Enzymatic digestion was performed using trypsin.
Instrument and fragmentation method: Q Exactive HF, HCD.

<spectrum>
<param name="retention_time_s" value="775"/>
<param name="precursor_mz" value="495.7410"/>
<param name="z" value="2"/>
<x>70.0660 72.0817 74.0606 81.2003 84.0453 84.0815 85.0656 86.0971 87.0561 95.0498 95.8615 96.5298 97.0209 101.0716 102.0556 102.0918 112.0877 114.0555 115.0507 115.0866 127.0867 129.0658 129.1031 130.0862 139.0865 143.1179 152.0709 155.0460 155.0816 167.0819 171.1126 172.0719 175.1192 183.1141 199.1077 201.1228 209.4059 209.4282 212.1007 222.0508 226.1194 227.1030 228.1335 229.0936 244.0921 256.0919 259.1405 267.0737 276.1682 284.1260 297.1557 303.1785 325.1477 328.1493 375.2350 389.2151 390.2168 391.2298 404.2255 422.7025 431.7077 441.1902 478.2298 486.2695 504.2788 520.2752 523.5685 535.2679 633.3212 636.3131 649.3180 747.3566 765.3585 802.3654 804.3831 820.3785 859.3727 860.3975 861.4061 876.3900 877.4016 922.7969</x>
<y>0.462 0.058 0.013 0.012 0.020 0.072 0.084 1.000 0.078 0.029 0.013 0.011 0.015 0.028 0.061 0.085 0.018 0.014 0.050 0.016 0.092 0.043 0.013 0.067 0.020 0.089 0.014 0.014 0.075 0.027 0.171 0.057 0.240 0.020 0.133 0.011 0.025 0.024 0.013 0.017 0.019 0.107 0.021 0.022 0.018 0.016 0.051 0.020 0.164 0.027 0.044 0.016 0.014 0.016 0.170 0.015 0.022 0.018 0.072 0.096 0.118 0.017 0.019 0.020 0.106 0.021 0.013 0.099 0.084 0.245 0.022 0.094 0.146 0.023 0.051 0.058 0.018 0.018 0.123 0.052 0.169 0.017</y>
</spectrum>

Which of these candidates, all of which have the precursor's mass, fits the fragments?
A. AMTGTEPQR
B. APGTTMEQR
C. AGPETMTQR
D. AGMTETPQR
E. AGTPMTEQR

Candidate C. In terms of matched b and y ions, the counts are 2 for A, 4 for B, 9 for C, 4 for D and 4 for E.

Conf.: very high
Assigned peaks:
y1: 175.1192
y2: 303.1785
y3: 404.2255
y4: 535.2679
y5: 636.3131
y6: 765.3585
y7 2+: 431.7077
b2: 129.0658
b3: 226.1194
y7-H2O 2+: 422.7025
a2: 101.0716
int. GPE: 284.1260
int. PET: 328.1493
imm P: 70.0660
imm T: 74.0606
imm E-H2O: 84.0453
imm E: 102.0556
imm R-NH3: 112.0877